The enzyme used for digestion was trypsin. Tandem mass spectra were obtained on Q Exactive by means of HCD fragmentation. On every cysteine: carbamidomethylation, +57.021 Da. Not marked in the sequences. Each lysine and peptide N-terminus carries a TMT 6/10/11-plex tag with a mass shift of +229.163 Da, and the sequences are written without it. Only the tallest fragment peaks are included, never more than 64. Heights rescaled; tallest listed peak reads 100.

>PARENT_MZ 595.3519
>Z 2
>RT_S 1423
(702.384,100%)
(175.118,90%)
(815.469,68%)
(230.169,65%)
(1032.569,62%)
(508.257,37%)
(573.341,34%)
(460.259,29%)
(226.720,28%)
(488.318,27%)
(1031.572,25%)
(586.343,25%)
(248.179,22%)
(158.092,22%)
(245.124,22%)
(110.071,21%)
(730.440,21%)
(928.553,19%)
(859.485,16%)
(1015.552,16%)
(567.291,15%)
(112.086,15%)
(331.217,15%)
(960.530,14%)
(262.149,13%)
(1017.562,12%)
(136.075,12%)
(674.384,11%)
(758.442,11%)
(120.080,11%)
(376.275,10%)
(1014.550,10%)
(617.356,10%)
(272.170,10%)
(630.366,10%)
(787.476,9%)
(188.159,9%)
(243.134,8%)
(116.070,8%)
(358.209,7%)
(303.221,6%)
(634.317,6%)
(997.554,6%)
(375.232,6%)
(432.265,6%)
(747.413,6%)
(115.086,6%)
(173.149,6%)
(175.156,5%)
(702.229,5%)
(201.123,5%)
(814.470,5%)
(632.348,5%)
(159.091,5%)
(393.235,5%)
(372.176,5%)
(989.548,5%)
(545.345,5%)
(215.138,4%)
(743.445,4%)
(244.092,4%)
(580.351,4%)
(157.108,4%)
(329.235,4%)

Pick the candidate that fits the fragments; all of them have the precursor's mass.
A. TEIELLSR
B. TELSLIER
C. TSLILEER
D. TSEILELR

A, which is TEIELLSR. Ion matches (b and y): 13 for A, 8 for B, 4 for C and 4 for D.

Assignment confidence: firm, 99%
Marked peaks:
| m/z | ion |
|---|---|
| 702.384 | b4+ |
| 175.118 | y1+ |
| 815.469 | b5+ |
| 230.169 | tag ion |
| 573.341 | b3+ |
| 460.259 | b2+ |
| 488.318 | y4+ |
| 586.343 | parent-H2O++ |
| 158.092 | y1-NH3+ |
| 245.124 | y2-NH3+ |
| 730.440 | y6+ |
| 928.553 | b6+ |
| 859.485 | y7+ |
| 112.086 | Imm-R-NH3 |
| 331.217 | b1+ |
| 262.149 | y2+ |
| 674.384 | a4+ |
| 617.356 | y5+ |
| 787.476 | a5+ |
| 243.134 | int EI |
| 358.209 | y3-NH3+ |
| 303.221 | a1+ |
| 375.232 | y3+ |
| 432.265 | a2+ |
| 201.123 | int LS |
| 372.176 | int EIE |
| 545.345 | a3+ |
| 215.138 | int EI-CO |
| 157.108 | y1-H2O+ |